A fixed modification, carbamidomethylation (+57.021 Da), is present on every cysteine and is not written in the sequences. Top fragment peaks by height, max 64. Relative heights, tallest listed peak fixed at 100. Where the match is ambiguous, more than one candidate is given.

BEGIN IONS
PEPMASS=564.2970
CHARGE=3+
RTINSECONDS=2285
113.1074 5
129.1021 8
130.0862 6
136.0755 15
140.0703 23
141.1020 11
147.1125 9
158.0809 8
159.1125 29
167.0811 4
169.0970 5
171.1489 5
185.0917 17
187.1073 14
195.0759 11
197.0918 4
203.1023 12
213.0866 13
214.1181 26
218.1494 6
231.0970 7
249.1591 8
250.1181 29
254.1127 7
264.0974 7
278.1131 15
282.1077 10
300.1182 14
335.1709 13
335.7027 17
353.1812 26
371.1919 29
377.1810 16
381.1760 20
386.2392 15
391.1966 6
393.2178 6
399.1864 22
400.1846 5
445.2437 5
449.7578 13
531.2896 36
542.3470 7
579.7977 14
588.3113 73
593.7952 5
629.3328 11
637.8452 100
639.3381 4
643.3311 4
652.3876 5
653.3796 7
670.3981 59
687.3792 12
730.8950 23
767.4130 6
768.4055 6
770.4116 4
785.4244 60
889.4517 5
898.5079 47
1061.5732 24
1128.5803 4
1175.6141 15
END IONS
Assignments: 147.1125 y1+ | 218.1494 y2+ | 386.2392 y4+ | 670.3981 y6+ | 335.7027 y6++ | 785.4244 y7+ | 393.2178 y7++ | 898.5079 y8+ | 449.7578 y8++ | 1061.5732 y9+ | 531.2896 y9++ | 1175.6141 y10+ | 588.3113 y10++ | 637.8452 y11++ | 687.3792 y12++ | 730.8950 y13++ | 231.0970 b2+ | 129.1021 y1-H2O+ | 130.0862 y1-NH3+ | 767.4130 y7-H2O+ | 768.4055 y7-NH3+ | 579.7977 y10-NH3++ | 629.3328 y11-NH3++ | 213.0866 b2-H2O+ | 300.1182 b3-H2O+ | 399.1864 b4-H2O+ | 203.1023 a2+ | 141.1020 int. PA-CO | 159.1125 int. SV-CO | 169.0970 int. PA | 187.1073 int. SV | 214.1181 int. VN | 250.1181 int. NY-CO | 278.1131 int. NY | 377.1810 int. VNY | 391.1966 int. NYI | 136.0755 imm Y
Top hit: ETSVVNYIDQRPAAK [confident, 99%]
PTMs: none; Precursor error: +0.3 ppm; Share of listed intensity explained: 76%; Backbone bonds with an ion: 11 of 14; Neutral mass: 1689.869 Da

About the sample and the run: The sample originates from Homo sapiens. Fragmented using HCD.